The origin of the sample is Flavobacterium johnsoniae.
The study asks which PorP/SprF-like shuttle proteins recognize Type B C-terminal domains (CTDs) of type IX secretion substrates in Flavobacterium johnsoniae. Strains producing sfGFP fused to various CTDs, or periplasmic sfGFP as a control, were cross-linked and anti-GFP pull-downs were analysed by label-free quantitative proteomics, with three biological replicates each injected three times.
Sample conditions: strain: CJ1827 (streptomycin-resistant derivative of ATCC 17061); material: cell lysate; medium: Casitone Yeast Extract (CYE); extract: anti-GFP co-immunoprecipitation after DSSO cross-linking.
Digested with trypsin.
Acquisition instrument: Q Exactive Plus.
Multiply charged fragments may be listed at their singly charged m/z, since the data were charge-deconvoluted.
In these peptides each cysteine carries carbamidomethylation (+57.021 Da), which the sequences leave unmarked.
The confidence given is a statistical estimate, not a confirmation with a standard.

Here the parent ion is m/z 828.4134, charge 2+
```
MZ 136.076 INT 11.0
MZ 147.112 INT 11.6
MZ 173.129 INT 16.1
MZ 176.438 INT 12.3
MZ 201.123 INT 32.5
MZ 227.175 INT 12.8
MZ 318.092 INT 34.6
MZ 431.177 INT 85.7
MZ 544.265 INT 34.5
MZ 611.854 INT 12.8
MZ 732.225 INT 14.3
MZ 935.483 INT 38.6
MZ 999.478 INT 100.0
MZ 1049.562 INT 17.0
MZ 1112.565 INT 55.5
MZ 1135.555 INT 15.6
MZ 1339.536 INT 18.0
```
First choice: ISDDIIGTEYAAM(ox)LK
Certainty: probable, 90%
Competing matches: n/a
PTMs: oxidation on M13
Formula: C72H118N16O26S
Backbone bonds with an ion: 5 of 14
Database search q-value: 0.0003
Measured neutral mass: 1654.812 Da
Peak identities: imm(Y) (136.076); y1 (147.112); a2 (173.129); b2 (201.123); int. II (227.175); int. SDD (318.092); b4 (431.177); b5 (544.265); y9-CH4SO (935.483); y9 (999.478); y10 (1112.565)